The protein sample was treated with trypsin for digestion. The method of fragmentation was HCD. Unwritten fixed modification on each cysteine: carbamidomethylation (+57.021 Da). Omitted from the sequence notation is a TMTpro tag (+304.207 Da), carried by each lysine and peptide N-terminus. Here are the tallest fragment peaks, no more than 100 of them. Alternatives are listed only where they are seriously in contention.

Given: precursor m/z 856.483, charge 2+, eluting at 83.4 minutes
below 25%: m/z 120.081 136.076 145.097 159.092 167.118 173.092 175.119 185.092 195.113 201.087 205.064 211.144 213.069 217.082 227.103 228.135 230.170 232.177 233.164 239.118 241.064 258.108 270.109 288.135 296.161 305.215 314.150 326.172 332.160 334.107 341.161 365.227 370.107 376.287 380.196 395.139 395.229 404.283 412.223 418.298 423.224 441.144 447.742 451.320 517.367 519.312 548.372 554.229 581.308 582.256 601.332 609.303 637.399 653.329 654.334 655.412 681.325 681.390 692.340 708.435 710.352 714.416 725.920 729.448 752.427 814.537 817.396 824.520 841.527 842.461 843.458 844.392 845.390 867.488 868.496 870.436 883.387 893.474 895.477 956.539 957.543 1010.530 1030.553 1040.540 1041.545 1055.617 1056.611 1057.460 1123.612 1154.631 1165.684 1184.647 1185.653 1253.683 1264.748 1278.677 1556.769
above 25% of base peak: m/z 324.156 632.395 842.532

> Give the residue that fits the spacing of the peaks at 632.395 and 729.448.
Observed difference: 97.053. Matching residue: proline (P). Residue mass: 97.053.

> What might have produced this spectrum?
{"VDLPLPPEVWTAA": 0.99}

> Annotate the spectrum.
159.09 imm W, 305.22 intact tag, 324.16 internal PPE, 326.17 internal DLP, 376.29 a1, 404.28 b1, 423.22 internal PPEV, 519.31 b2, 609.30 internal PPEVW, 632.40 b3, 710.35 internal PPEVWT, 729.45 b4, 814.54 a5, 824.52 b5-H2O, 842.53 b5, 870.44 y8, 1165.68 b8, 1264.75 b9

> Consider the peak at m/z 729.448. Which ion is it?
The annotation at m/z 729.448 is b4, which stands for the first 4 residues (VDLP), charge 1+.